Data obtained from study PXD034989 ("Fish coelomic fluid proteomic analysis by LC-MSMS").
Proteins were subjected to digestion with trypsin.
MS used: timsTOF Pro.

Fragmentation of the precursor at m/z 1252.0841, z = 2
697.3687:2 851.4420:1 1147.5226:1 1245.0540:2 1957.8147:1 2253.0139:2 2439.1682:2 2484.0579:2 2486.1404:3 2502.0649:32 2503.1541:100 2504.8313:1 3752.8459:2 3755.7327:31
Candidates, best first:
1. LPQMINPYTVAM(ox)TSYAMANENK (very weak)
2. LPQMINPYTVAMTSYAM(ox)ANENK (very weak)
Precursor neutral mass: 2502.154 Da
Matched peaks under the best match:
697.37 → b6
2503.15 → precursor